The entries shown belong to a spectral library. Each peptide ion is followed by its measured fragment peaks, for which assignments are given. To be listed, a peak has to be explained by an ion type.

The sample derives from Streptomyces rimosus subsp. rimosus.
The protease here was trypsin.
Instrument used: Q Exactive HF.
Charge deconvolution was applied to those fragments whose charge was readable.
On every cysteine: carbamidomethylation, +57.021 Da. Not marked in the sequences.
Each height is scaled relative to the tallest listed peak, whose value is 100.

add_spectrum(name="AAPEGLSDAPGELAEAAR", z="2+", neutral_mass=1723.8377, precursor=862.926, ions=[(175.120, 27, "y1"), (185.129, 6, "int LA"), (199.108, 15, "int PE-28"), (215.140, 8, "int EL-28"), (226.120, 7, "int APG"), (227.103, 21, "int PE"), (243.134, 9, "int EL"), (284.126, 28, "int PEG"), (355.162, 10, "int APEG"), (397.209, 14, "int PEGL"), (426.201, 12, "b5"), (511.292, 8, "a6"), (517.277, 6, "y5"), (539.285, 7, "b6"), (599.268, 12, "int PEGLSD"), (630.360, 5, "y6"), (816.424, 5, "y8"), (913.477, 100, "y9"), (984.514, 52, "y10"), (1099.541, 27, "y11"), (1186.576, 65, "y12"), (1299.659, 7, "y13"), (1356.684, 29, "y14"), (1582.777, 40, "y16")])
Conf.: high, 99%